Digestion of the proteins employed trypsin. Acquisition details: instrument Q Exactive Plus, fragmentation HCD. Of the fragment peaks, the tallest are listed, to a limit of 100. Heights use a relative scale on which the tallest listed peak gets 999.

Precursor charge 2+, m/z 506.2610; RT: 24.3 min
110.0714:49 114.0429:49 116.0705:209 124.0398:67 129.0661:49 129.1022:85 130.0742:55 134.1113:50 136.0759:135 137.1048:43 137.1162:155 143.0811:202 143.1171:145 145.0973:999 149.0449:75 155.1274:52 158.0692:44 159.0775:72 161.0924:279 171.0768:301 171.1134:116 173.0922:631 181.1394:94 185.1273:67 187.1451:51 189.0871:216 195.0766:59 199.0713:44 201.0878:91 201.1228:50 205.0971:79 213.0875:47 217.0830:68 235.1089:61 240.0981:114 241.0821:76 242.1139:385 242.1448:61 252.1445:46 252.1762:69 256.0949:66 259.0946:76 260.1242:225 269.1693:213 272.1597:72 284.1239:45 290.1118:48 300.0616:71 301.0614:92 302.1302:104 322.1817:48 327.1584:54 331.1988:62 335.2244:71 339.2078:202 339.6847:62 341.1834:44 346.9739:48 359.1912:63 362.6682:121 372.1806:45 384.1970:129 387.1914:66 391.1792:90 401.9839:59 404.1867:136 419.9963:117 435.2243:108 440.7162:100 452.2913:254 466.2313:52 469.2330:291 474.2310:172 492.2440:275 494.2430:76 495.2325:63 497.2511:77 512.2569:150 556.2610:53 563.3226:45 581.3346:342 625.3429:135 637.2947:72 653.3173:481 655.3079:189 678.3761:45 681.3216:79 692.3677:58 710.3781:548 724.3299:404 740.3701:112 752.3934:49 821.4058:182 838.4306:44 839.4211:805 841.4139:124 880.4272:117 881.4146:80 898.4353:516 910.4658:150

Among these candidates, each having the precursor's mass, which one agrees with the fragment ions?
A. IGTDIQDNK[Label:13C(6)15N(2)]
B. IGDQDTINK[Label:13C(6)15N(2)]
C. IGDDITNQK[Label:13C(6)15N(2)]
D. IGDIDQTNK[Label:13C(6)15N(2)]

The answer is A, IGTDIQDNK[Label:13C(6)15N(2)]. Looking at matched b and y ions, we get 11 for A, 5 for B, 4 for C and 5 for D.

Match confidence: 90%
Annotated peaks: 137.1162 (y_1-18) | 143.1171 (a_2) | 155.1274 (y_1) | 171.1134 (b_2) | 252.1445 (y_2-17) | 269.1693 (y_2) | 272.1597 (b_3) | 359.1912 (a_4) | 384.1970 (y_3) | 387.1914 (b_4) | 440.7162 (y_8-18^2) | 494.2430 (y_4-18) | 495.2325 (y_4-17) | 497.2511 (parent-18^2) | 512.2569 (y_4) | 625.3429 (y_5) | 740.3701 (y_6) | 841.4139 (y_7) | 880.4272 (y_8-18) | 881.4146 (y_8-17) | 898.4353 (y_8)